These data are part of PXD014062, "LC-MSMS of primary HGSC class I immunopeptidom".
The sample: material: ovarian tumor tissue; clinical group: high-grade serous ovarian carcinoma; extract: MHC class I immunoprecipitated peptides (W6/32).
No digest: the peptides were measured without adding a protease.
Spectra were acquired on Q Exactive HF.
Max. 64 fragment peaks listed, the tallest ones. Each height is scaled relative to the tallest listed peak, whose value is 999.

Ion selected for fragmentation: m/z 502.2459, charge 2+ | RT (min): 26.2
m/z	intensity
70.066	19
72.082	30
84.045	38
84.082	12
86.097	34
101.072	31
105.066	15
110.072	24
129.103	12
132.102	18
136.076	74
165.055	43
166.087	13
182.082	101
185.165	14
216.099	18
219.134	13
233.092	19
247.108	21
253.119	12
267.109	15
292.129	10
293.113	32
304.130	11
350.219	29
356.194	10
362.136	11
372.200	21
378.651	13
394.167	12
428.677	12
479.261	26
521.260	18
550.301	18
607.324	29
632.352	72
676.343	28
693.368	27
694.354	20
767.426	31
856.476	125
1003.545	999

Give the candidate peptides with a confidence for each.
LVHEAGSQY (high)

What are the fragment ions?
imm. V 72.08; imm. E-18 84.05; imm. L/I 86.10; imm. Q 101.07; imm. H 110.07; imm. Y 136.08; y1 182.08; a2 185.17; internal-AGS 216.10; y2-18 292.13; y2-17 293.11; b3 350.22; b4 479.26; b5 550.30; b6 607.32; b7-18 676.34; b7 694.35

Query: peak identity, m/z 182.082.
m/z 182.082 = y1; the last residue (Y), charge 1+.

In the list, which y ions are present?
y1.

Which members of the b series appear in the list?
b3, b4, b5, b6 and b7.

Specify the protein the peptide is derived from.
Uncharacterized protein KIAA1671 (KIAA1671, Q9BY89), residues 1530 to 1538.